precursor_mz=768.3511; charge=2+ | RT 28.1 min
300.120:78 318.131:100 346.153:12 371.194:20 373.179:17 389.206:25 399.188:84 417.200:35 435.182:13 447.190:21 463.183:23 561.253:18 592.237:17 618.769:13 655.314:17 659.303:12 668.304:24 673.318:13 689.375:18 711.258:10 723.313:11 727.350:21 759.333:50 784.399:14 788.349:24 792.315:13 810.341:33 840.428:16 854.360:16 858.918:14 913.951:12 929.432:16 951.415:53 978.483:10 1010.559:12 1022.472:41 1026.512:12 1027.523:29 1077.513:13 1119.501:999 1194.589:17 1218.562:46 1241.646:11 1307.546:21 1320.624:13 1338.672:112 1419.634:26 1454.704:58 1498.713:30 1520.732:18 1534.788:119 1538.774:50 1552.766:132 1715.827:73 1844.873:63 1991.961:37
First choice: TDTVPAYDFTDYK (confidence 0.90)
Mods: none | Calculated mass: 1534.6828 Da | Mass error: +3.2 ppm | Backbone bonds with an ion: 5 of 12 | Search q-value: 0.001 | Precursor neutral mass: 1534.688 Da | Residues whose order the peaks leave open: T1-T3, P5-A6, F9-K13
What each peak is: 1119.501 = y9; 318.131 = b3; 399.188 = b4-H2O; 300.120 = b3-H2O; 951.415 = y7; 1218.562 = y10; 417.200 = b4; 389.206 = a4; 788.349 = y6; 447.190 = int. PAYD; 655.314 = y5-H2O; 673.318 = y5

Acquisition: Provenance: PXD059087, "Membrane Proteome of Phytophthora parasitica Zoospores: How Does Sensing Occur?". The sample analysed here came from Phytophthora nicotianae. Sample details: material: zoospore cell body membrane fraction; time: zoospore stage; medium: V8 liquid medium, then 2% water agar for 7 days, zoospores released in water; extract: membrane-enriched (Mem-PER), SDS-PAGE gel band in-gel tryptic digest. The proteins underwent trypsin digestion. These spectra were measured on timsTOF Pro.